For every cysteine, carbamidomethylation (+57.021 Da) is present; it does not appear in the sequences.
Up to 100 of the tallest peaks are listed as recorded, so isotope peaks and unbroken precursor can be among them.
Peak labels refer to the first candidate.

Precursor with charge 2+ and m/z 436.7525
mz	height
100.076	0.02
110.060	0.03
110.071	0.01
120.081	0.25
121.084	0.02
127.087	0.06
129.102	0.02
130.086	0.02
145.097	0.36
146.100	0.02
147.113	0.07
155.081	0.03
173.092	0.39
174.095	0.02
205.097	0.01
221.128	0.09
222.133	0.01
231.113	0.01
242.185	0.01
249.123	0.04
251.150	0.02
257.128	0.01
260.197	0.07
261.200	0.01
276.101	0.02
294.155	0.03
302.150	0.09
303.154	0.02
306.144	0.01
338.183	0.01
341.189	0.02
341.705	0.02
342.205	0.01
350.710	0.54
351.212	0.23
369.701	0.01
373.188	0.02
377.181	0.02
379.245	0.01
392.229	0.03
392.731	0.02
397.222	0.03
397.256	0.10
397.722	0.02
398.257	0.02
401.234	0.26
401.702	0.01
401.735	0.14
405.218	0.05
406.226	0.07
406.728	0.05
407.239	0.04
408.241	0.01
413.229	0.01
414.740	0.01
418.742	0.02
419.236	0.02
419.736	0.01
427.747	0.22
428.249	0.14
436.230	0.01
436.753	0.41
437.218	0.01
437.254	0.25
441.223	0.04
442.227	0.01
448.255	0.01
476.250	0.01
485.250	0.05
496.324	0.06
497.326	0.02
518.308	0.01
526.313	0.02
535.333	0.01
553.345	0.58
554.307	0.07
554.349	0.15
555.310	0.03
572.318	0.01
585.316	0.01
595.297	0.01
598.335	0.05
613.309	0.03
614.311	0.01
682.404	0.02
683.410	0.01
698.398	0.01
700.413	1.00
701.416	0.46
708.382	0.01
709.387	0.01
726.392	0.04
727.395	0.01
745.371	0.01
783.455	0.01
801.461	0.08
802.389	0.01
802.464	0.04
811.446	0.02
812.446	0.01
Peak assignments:
mz,ion
110.071,imm. H
120.081,imm. F
121.084,imm. F isotope
129.102,y1-H2O
130.086,y1-NH3
145.097,a2
146.100,a2 isotope
147.113,y1
155.081,b2-H2O
173.092,b2
174.095,b2 isotope
205.097,int(FG)
221.128,int(TF-CO)
222.133,int(TF-CO) isotope
231.113,int(TF-H2O)
242.185,y2-H2O
249.123,int(TF)
251.150,int(HL)
260.197,y2
261.200,y2 isotope
294.155,int(GVH)
302.150,b3-H2O
303.154,b3-H2O isotope
306.144,int(TFG)
350.710,y6++
351.212,y6++ isotope
377.181,b4
379.245,y3-H2O
392.229,y7-H2O++
392.731,y7-H2O++ isotope
397.256,y3
398.257,y3 isotope
401.234,y7++
401.735,y7++ isotope
407.239,int(GVHL)
408.241,int(GVHL) isotope
427.747,parent-H2O++
428.249,parent-H2O++ isotope
436.753,parent++
437.254,parent++ isotope
441.223,int(FGVH)
442.227,int(FGVH) isotope
448.255,a5
476.250,b5
496.324,y4
497.326,y4 isotope
553.345,y5
554.349,y5 isotope
585.316,a6
595.297,b6-H2O
613.309,b6
614.311,b6 isotope
698.398,a7
700.413,y6
701.416,y6 isotope
708.382,b7-H2O
709.387,b7-H2O isotope
726.392,b7
727.395,b7 isotope
783.455,y7-H2O
801.461,y7
802.464,y7 isotope
Suggested sequence: ATFGVHLK (secure, 99%)
Mods: none | Calculated mass: 871.4916 Da | Mass error: -1.3 ppm | Matched intensity: 89% | Bond coverage: 7 of 7 | Stretches of unproven order: none

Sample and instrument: The sample: run type: standard. Fragmentation used: HCD. Material: synthetic peptides.